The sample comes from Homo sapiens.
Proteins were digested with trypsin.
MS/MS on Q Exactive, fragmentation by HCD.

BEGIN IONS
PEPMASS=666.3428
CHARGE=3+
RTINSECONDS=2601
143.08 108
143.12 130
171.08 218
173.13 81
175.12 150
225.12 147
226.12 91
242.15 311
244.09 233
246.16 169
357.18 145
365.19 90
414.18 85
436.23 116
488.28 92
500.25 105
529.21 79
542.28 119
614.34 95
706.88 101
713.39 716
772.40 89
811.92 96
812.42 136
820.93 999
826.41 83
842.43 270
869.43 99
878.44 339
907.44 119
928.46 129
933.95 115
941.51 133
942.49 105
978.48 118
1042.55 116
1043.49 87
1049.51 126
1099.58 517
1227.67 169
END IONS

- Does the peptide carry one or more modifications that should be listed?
  No, nothing to report.

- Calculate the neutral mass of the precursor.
  Applying (m/z − 1.00728) × 3 yields 1996.007 Da.

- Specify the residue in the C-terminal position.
  Residue: arginine (R).

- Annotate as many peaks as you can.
  820.93 (y(15)²⁺), 713.39 (y(6)), 1099.58 (y(10)), 878.44 (y(16)²⁺), 242.15 (b(2)), 842.43 (y(7)), 244.09 (internal-QD), 246.16 (y(2)), 1227.67 (y(11)), 175.12 (y(1)), 225.12 (b(2)-NH3), 357.18 (b(3)), 812.42 (y(15)-NH3²⁺), 941.51 (y(8)), 542.28 (internal-PMGQK), 1042.55 (y(9)), 933.95 (y(17)-NH3²⁺), 706.88 (y(13)²⁺), 869.43 (y(16)-H2O²⁺), 811.92 (b(15)²⁺), 614.34 (y(11)²⁺), 488.28 (y(4)), 226.12 (internal-PQ), 772.40 (y(14)²⁺), 414.18 (internal-PMGQ)

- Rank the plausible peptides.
  IQDPMGQKGTVEPQLEAR, 0.99